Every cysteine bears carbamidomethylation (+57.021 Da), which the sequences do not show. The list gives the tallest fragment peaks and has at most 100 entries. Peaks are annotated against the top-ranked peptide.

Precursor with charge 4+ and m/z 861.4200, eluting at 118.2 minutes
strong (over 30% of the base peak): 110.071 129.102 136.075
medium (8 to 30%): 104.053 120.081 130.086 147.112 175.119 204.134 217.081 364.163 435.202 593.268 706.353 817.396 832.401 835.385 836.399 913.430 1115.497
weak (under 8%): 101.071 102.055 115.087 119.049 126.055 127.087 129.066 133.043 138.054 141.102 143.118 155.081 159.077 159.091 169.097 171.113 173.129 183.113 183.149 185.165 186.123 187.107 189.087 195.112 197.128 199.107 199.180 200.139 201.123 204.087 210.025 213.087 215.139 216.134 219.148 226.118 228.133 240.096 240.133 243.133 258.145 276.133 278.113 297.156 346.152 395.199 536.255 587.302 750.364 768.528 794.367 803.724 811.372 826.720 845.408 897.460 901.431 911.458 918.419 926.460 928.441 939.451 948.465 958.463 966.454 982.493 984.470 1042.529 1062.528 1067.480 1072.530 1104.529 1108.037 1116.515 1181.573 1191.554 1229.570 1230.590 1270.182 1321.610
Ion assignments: 147.112 [y1], 204.134 [y2], 364.163 [y3], 435.202 [y4], 536.255 [y5], 593.268 [y6], 706.353 [y7], 835.385 [y8], 948.465 [y9], 1062.528 [y10], 1321.610 [y13], 811.372 [y15++], 1072.530 [y20++], 1108.037 [y21++], 216.134 [b2], 587.302 [b5], 750.364 [b6], 913.430 [b7], 984.470 [b8], 1115.497 [b9], 911.458 [b16++], 794.367 [b21+++], 832.401 [b22+++], 129.102 [y1-H2O], 130.086 [y1-NH3], 186.123 [y2-H2O], 187.107 [y2-NH3], 346.152 [y3-H2O], 817.396 [y8-H2O], 199.107 [b2-NH3], 966.454 [b8-H2O], 143.118 [internal-LG-CO], 159.077 [internal-TG], 171.113 [internal-LG], 189.087 [internal-SE-CO], 200.139 [internal-AK], 215.139 [internal-EI-CO], 217.081 [internal-SE], 228.133 [internal-NI], 240.133 [internal-TGV-H2O], 243.133 [internal-EI], 258.145 [internal-TGV], 102.055 [imm(E)], 104.053 [imm(M)], 110.071 [imm(H)], 133.043 [imm(C(cam))], 136.075 [imm(Y)]
First choice: KSEIEYYAMLAKTGVHHYSGN(deam)NIELGTACGK (likely); KSEIEYYAMLAKTGVHHYSGNNIELGTACGK at M+1 (unlikely); KSEIEYYAMLAKTGVHHYSGNN(deam)IELGTACGK (unlikely)
Protein match: Large ribosomal subunit protein eL30 (RPL30, P62888)
Residues: 57-87
Taxon: Homo sapiens
Neutral mass: 3441.651 Da

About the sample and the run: This one is from Homo sapiens. The sample: material: peripheral blood mononuclear cells; treatment: inflammatory stimulation plus dexamethasone; extract: nuclear proteins; method: Q Exactive LC-MS/MS. The digestion used trypsin. The data were collected using HCD fragmentation.